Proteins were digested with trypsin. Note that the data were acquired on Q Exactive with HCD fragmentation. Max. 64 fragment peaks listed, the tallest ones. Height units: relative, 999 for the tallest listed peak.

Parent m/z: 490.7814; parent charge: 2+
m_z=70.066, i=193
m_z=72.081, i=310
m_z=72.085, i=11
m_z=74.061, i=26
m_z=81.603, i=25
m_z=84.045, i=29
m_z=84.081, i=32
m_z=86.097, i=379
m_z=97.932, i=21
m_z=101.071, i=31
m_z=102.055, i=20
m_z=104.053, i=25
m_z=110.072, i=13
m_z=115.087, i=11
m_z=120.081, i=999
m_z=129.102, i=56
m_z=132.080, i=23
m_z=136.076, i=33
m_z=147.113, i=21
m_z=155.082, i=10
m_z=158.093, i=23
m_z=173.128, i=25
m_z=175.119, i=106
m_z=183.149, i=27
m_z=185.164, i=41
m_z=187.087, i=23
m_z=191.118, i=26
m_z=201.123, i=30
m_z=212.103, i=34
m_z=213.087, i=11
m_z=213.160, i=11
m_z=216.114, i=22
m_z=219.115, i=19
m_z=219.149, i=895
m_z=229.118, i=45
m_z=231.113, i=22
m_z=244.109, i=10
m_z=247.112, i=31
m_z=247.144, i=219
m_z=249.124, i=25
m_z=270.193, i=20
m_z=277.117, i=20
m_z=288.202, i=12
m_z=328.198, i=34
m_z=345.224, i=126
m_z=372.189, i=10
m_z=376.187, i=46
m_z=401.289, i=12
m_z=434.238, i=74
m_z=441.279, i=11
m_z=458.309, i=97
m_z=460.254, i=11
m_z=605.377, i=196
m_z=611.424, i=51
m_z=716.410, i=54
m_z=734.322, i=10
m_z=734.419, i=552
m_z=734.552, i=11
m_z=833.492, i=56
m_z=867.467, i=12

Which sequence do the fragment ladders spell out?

With a charge of 2+, the precursor at m/z 490.7814 amounts to 979.548 Da as a neutral molecule.

Reading the y ions from the C-terminus, with water plus a proton (19.018) as the start:
y1 175.119: +156.101 = R
y2 288.202: +113.083 = L/I
y3 345.224: +57.022 = G
y4 458.309: +113.085 = L/I
y5 605.377: +147.068 = F
y6 734.419: +129.042 = E
y7 833.492: +99.073 = V
The last y ion falls 147.06 short of MH+, which corresponds to F

b ladder, starting at 1.007 for a proton, read from the N-terminus:
b2 247.144: +246.137 = a gap that may be F + V (this step gives no order)
b3 376.187: +129.043 = E

The sequence assigned to this spectrum is FVEFLGLR, and its computed mass is 979.549 Da. Caveat: nothing in these steps tells L from I.

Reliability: 0.99
Annotated peaks: 72.081: immonium V | 84.045: immonium E-18 | 86.097: immonium L/I | 102.055: immonium E | 120.081: immonium F | 158.093: y1-17 | 175.119: y1 | 201.123: internal VE-28 | 219.149: a2 | 229.118: internal VE | 247.144: b2 | 249.124: internal EF-28 | 270.193: y2-18 | 277.117: internal EF | 288.202: y2 | 328.198: y3-17 | 345.224: y3 | 376.187: b3 | 441.279: y4-17 | 458.309: y4 | 605.377: y5 | 716.410: y6-18 | 734.419: y6 | 833.492: y7